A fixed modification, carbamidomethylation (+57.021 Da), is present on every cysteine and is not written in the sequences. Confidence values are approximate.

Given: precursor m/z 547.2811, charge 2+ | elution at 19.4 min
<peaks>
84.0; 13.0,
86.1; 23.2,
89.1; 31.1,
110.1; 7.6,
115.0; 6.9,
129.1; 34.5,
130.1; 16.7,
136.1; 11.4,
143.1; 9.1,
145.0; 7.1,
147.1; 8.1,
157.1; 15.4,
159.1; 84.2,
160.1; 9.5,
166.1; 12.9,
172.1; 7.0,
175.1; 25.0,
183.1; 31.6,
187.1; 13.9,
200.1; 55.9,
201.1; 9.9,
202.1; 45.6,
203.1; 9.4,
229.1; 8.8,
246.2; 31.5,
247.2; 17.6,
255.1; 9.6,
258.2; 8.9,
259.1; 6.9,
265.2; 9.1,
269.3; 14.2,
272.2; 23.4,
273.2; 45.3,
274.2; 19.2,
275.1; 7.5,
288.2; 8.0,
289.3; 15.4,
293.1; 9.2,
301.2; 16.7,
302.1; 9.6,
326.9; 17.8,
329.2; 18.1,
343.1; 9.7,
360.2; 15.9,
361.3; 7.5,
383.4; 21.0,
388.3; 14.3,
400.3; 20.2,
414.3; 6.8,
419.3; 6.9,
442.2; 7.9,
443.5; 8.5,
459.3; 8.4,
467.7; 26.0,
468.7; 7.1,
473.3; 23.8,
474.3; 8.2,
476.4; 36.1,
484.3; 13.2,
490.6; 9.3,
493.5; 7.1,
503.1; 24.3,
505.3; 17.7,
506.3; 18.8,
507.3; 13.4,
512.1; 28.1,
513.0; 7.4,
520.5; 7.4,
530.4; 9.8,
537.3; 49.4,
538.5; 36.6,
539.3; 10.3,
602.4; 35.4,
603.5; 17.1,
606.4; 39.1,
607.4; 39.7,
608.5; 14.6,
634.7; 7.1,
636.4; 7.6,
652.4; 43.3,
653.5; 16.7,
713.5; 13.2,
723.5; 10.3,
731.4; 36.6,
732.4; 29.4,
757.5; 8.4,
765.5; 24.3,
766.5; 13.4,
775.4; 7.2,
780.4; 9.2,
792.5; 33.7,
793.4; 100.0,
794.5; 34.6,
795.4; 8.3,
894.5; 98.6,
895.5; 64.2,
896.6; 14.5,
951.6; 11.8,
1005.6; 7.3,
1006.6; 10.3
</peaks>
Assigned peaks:
175.1: y1 +R
272.2: y2 +P
343.1: y3 +A
400.3: y4 +G
537.3: y5 +H
269.3: y5++
652.4: y6 +D
326.9: y6++
765.5: y7 +I
951.6: y8 +W
476.4: y8++
512.1: y9++ +A
143.1: b2 +AA
329.2: b3 +W
442.2: b4 +I
157.1: y1-H2O
255.1: y2-NH3
1005.6: y9-NH3
115.0: a2
301.2: a3
414.3: a4
86.1: imm. L/I
110.1: imm. H
159.1: imm. W
653.5: y6 iso1
766.5: y7 iso1
ID: AAWIDHGAPR (firm)
Modifications: none | Chemical formula: C49H72N16O13 | Backbone bonds with an ion: 9 of 9 | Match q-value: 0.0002 | Measured neutral mass: 1092.548 Da

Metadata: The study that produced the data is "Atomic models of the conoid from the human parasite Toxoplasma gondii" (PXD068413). Taxonomy: Toxoplasma gondii. Protease used: trypsin. Spectrometer: Orbitrap Eclipse. Fragments were measured at unit resolution, so match them within 0.5 m/z.